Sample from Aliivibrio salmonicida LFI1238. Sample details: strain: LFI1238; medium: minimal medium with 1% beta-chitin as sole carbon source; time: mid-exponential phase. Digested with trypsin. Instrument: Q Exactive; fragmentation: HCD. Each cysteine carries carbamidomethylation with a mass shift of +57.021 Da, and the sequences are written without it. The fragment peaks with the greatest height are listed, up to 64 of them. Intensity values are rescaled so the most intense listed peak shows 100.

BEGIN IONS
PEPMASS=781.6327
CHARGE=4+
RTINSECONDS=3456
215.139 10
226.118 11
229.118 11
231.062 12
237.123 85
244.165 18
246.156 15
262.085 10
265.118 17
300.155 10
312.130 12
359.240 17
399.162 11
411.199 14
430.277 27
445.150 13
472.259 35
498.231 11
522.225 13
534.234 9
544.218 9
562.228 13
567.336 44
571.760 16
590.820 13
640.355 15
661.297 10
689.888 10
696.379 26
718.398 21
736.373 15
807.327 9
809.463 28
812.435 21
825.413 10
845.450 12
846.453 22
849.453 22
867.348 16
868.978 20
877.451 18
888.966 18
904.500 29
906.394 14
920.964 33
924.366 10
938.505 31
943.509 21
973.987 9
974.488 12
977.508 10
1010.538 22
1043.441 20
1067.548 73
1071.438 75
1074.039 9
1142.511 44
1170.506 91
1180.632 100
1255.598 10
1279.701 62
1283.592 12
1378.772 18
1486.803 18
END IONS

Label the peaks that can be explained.
246.16 -> y2 +AR, 359.24 -> y3 +L, 430.28 -> y4 +A, 567.34 -> y5 +H, 696.38 -> y6 +E, 809.46 -> y7 +L, 938.51 -> y8 +E, 1067.55 -> y9 +E, 1180.63 -> y10 +I, 590.82 -> y10²⁺, 1279.70 -> y11 +V, 640.36 -> y11²⁺, 1378.77 -> y12 +V, 689.89 -> y12²⁺, 877.45 -> y17²⁺, 920.96 -> y18²⁺ +S, 977.51 -> y19²⁺ +I, 265.12 -> b2 +TY, 867.35 -> b7, 924.37 -> b8 +G, 1071.44 -> b9 +F, 1170.51 -> b10 +V, 1283.59 -> b11 +I, 845.45 -> y17-CH4SO²⁺, 888.97 -> y18-CH4SO²⁺, 237.12 -> a2, 1043.44 -> a9, 1142.51 -> a10, 1255.60 -> a11, 262.09 -> int(GGM(ox))

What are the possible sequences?
TYDTDRDGFVISGGGGM(ox)VVIEELEHALAR
Estimated confidence: almost certain
Alternatives: none

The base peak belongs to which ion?
Identity of m/z 1180.632: y10 - the last 10 residues (IEELEHALAR), charge 1+.

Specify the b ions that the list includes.
b2, b7, b8, b9, b10 and b11.

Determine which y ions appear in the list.
y2, y3, y4, y5, y6, y7, y8, y9, y10, y11, y12, y17, y18 and y19.

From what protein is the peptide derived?
3-oxoacyl-[acyl-carrier-protein] synthase 1 (fabB, B6EIW2), residues 219 to 247.